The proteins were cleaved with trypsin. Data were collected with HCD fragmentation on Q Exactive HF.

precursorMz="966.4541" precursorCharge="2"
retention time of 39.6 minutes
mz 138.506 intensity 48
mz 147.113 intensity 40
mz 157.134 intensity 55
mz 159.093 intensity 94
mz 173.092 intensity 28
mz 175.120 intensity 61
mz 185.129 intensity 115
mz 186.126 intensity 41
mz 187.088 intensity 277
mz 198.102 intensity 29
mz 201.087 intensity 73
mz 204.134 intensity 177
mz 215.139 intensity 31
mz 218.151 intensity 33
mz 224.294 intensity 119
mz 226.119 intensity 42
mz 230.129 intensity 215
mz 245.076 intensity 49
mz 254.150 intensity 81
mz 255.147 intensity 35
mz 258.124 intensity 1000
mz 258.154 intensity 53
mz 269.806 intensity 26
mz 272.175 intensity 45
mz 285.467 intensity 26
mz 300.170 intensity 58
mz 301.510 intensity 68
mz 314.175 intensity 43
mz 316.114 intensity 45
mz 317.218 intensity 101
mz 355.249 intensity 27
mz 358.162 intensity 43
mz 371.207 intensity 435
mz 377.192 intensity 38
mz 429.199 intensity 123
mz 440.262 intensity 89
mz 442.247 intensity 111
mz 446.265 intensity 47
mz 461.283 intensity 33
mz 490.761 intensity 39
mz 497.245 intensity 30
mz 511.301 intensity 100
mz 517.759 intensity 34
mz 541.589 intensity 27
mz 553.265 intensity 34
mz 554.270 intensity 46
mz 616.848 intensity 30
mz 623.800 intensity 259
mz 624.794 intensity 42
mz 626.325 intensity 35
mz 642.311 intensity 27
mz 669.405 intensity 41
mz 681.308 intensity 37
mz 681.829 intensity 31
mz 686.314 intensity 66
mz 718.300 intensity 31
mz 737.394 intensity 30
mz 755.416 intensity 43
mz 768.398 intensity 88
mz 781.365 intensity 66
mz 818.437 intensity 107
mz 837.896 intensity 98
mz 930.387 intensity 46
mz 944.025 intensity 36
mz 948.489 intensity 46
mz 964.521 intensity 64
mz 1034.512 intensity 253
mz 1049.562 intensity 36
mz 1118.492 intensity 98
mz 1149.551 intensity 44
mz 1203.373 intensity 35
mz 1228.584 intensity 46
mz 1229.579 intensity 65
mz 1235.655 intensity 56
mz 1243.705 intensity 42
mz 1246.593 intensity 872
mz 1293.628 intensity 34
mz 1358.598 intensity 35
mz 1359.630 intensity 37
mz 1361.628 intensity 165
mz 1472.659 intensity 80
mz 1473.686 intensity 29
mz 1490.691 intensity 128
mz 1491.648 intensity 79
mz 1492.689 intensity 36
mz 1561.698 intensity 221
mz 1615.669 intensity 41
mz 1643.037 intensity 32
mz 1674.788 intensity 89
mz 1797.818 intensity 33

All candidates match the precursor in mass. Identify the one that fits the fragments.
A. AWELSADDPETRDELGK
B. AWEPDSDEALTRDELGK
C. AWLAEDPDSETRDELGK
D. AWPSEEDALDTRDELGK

C, namely AWLAEDPDSETRDELGK. Totals of matched b and y ions: 10 for A, 10 for B, 18 for C and 12 for D.

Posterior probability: 99%
Ions assigned:
147.11 → y1 +K
204.13 → y2 +G
317.22 → y3 +L
446.27 → y4 +E
818.44 → y7 +TRD
1034.51 → y9 +SE
517.76 → y9++
1246.59 → y11 +PD
623.80 → y11++
1361.63 → y12 +D
681.31 → y12++
1561.70 → y14 +AE
1674.79 → y15 +L
837.90 → y15++
258.12 → b2 +AW
371.21 → b3 +L
442.25 → b4 +A
686.31 → b6 +ED
1228.58 → y11-H2O
1472.66 → y13-H2O
230.13 → a2
157.13 → internal LA-CO
173.09 → internal AE-CO
185.13 → internal LA
201.09 → internal AE
245.08 → internal ED
258.15 → internal TR
272.18 → internal WL-CO
300.17 → internal WL
316.11 → internal AED
358.16 → internal DEL
429.20 → internal LAED
159.09 → immonium W
1229.58 → y11-H2O isotope